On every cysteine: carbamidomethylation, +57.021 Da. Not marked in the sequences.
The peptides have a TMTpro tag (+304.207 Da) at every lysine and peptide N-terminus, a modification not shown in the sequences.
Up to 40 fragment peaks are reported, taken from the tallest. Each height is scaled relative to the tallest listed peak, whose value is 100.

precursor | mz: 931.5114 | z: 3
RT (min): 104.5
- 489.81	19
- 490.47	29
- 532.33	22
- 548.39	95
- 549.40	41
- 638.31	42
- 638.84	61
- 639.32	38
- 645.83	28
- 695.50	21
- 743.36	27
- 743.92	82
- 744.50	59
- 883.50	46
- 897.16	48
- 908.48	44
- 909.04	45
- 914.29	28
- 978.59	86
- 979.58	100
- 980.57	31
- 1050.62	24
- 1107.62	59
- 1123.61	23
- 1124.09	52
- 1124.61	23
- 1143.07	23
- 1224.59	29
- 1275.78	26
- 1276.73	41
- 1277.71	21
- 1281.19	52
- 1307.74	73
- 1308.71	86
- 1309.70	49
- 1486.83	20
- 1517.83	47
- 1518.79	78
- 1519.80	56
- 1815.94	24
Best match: QVPSLDDTFPLPEAPWFPK 90%
PTMs: only the fixed ones | Calculated mass: 2791.5082 Da | Precursor error: +1.5 ppm | Share of listed intensity explained: 30% | Bonds covered: 6 of 18 | From protein: DinB family protein (KY5_4438, A0A291QD66) | Organism: Streptomyces formicae | Precursor neutral mass: 2791.512 Da | Order not shown by the fragments: Q1-V2, P3-F9, P10-L11, P12-A14, P15-W16, P18-K19
Peak labels:
y2 548.39
y5 978.59
y10 2+ 743.92
b9 1307.74
b11 1517.83
y2 M+1 549.40
b9-H2O 2+ or b9-NH3 2+ 645.83
y8 1275.78
b2 532.33
y3 695.50
y5 2+ 489.81

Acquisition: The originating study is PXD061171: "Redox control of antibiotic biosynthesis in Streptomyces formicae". The sample derives from Streptomyces formicae. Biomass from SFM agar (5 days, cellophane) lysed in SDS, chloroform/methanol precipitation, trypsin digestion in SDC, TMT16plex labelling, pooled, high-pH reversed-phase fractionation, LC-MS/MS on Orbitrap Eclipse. The sample: material: whole-cell biomass; medium: SFM agar; time: 5 days growth. For digestion, trypsin was used. Fragmentation: CID; instrument: Orbitrap Eclipse. MS2 resolution: low (0.5 m/z tolerance).